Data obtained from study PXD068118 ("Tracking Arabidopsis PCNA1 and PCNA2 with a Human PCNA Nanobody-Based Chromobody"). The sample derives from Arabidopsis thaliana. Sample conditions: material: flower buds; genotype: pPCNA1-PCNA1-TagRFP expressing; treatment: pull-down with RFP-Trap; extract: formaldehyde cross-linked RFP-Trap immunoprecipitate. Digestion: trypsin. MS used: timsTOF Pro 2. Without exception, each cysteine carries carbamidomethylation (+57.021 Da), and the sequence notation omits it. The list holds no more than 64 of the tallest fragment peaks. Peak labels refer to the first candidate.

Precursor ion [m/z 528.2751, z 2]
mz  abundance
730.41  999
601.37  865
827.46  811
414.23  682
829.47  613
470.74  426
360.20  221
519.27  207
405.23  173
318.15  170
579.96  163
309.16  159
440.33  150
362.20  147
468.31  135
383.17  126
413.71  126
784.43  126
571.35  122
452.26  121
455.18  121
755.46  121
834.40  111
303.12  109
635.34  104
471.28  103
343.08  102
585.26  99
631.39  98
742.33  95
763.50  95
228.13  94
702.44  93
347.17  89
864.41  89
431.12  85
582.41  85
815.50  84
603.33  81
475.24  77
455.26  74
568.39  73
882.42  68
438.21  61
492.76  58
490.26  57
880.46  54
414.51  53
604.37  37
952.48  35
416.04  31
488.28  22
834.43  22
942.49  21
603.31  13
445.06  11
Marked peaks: [(488.28, "y4"), (601.37, "y5"), (730.41, "y6"), (827.46, "y7"), (414.23, "y7 2+"), (942.49, "y8"), (455.18, "b4"), (405.23, "y7-H2O 2+"), (519.27, "precursor-H2O 2+")]
Rank 1: [Acetyl]-ADPELEAIR (95%)
Chemical formula: C45H74N12O17; Calculated mass: 1054.5295 Da; Precursor mass error: +5.8 ppm; Share of listed intensity explained: 43%; Bonds covered: 5 of 8; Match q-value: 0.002; Order not fixed by the main ion series: E6-R9